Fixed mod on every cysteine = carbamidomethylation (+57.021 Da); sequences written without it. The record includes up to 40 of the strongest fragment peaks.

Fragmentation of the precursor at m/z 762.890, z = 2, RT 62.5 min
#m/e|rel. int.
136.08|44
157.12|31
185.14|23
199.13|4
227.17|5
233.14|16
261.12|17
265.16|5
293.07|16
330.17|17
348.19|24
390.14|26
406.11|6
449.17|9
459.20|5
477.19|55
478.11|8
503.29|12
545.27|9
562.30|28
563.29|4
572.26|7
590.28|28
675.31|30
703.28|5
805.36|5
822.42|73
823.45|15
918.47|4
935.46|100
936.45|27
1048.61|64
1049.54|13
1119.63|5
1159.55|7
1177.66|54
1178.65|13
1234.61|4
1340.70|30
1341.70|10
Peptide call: SPYEIIFLRDSQG - 99%
Modified residues: none | Formula: C69H105N17O22 | Calculated monoisotopic mass: 1523.7620 Da | Explained intensity: 88% | Backbone bonds with an ion: 9 of 12 | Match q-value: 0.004 | Neutral mass: 1523.765 Da | Residues the ladder does not order: S1-P2, S11-G13
Assignments: 136.08 -> imm. Y, 157.12 -> a2+, 185.14 -> b2+, 330.17 -> b3-H2O+, 348.19 -> b3+, 406.11 -> y4+, 449.17 -> a4+, 459.20 -> b4-H2O+, 477.19 -> b4+, 478.11 -> b4+ isotope, 545.27 -> y5-NH3+, 562.30 -> y5+, 563.29 -> y5+ isotope, 572.26 -> b5-H2O+, 590.28 -> b5+, 675.31 -> y6+, 703.28 -> b6+, 805.36 -> y7-NH3+, 822.42 -> y7+, 823.45 -> y7+ isotope, 918.47 -> y8-NH3+, 935.46 -> y8+, 936.45 -> y8+ isotope, 1048.61 -> y9+, 1049.54 -> y9+ isotope, 1119.63 -> b9+, 1159.55 -> y10-H2O+, 1177.66 -> y10+, 1178.65 -> y10+ isotope, 1234.61 -> b10+, 1340.70 -> y11+, 1341.70 -> y11+ isotope

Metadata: In terms of species, the sample is from Sus scrofa domesticus. Conditions of this sample: strain: Duroc; material: seminal plasma extracellular vesicles; method: nano-LC C18, Orbitrap Fusion Lumos, positive mode, data-dependent acquisition. The digestion used trypsin. MS2 fragmentation method: HCD. MS2 resolution: low (0.5 m/z tolerance).